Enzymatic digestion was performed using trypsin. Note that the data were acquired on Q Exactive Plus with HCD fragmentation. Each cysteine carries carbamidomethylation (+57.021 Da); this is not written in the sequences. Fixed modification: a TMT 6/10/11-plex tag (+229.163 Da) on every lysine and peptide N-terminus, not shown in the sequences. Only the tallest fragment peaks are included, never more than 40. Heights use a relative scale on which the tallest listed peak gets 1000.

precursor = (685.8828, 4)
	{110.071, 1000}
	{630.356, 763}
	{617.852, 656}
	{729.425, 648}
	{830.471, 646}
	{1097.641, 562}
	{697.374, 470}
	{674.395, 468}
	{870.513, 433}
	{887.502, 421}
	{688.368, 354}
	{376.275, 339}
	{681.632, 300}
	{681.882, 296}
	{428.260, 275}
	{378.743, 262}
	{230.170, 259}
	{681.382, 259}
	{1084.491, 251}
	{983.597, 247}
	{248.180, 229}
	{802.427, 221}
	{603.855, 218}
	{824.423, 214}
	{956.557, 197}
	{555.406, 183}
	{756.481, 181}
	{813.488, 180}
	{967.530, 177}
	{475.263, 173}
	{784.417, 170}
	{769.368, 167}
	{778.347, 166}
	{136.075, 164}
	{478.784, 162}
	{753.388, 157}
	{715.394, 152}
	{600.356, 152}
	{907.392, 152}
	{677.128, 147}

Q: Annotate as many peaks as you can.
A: 428.26: y4, 630.36: y6 +TT, 729.43: y7 +V, 830.47: y8 +T, 967.53: y9 +H, 697.37: y13^2, 555.41: b3 +LLV, 813.49: b5 +EE, 870.51: b6 +G, 983.60: b7 +L, 1097.64: b8 +N, 617.85: b9^2 +H, 674.40: b10^2 +L, 887.50: b14^2, 475.26: y9-H2O^2, 688.37: y13-H2O^2, 681.38: precursor-H2O^4, 681.63: precursor-NH3^4, 110.07: imm. H, 230.17: intact tag, 681.88: precursor-NH3^4 M+1

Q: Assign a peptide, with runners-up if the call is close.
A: {"LLVEEGLNHLPTVEHTVTTPVGR": "very high"}

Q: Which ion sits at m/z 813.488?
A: The ion at m/z 813.488 is b5, corresponding to the first 5 residues (LLVEE), charge 1+.